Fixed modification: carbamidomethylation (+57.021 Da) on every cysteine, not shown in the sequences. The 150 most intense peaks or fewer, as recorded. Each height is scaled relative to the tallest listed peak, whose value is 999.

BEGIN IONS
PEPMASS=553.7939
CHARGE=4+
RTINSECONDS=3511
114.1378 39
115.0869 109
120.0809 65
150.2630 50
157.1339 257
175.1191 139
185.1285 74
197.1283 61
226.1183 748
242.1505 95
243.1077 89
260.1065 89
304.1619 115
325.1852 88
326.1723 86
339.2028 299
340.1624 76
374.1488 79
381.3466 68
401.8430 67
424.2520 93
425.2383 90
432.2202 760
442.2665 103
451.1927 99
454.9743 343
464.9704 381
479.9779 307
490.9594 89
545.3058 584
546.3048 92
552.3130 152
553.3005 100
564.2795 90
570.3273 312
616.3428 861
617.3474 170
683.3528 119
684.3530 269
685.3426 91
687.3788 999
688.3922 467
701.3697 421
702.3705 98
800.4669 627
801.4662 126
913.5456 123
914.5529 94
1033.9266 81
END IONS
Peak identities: 157.13 is int. LA-CO, 175.12 is y1, 185.13 is int. LA, 226.12 is int. PQ, 242.15 is b2, 243.11 is int. QN, 260.11 is int. QM, 304.16 is y2, 325.19 is b3-H2O, 326.17 is b3-NH3, 339.20 is int. PQI, 340.16 is int. QNP, 374.15 is int. MQN, 424.25 is b4-H2O, 425.24 is b4-NH3, 432.22 is y3, 442.27 is b4, 545.31 is y4, 546.30 is y4 M+1, 570.33 is b5, 616.34 is y5, 617.35 is y5 M+1, 683.35 is b6-H2O, 687.38 is y6, 701.37 is b6, 702.37 is b6 M+1, 800.47 is y7, 801.47 is y7 M+1, 913.55 is y8, 914.55 is y8 M+1
Proposed peptides: {"QLTVQMMQNPQILAALQER": 0.99}
Explained intensity: 73%
Taxon: Homo sapiens
Observed mass: 2211.146 Da

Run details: The sample was sourced from Homo sapiens. The proteins were cleaved with trypsin. The fragments were produced by HCD.